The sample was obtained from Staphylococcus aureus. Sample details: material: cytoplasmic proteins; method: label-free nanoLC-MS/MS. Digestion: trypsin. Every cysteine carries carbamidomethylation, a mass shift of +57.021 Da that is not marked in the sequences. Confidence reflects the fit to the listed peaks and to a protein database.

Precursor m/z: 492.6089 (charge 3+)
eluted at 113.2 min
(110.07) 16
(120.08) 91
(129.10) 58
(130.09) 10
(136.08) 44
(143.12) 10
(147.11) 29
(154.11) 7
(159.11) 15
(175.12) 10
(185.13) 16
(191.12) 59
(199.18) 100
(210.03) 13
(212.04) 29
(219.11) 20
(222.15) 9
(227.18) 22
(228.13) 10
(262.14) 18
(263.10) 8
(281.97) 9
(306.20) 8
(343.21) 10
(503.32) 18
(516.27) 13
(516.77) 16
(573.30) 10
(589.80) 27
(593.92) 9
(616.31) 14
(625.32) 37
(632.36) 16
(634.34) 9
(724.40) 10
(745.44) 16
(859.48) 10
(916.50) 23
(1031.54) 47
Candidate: ILAFDGNLEKIDK - confident
Calculated mass: 1474.8031 Da
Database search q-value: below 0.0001
Neutral mass: 1474.805 Da
Stretches of unproven order: K10-I11
Fragment ions:
mz,ion
147.11,y1 +K
262.14,y2 +D
503.32,y4 +KI
632.36,y5 +E
745.44,y6 +L
859.48,y7 +N
916.50,y8 +G
1031.54,y9 +D
516.27,y9++
589.80,y10++ +F
625.32,y11++ +A
227.18,b2 +IL
129.10,y1-H2O
130.09,y1-NH3
616.31,y11-H2O++
199.18,a2
185.13,internal-LA
191.12,internal-AF-CO
219.11,internal-AF
228.13,internal-NL
263.10,internal-FD
120.08,Imm-F
516.77,y9++ iso1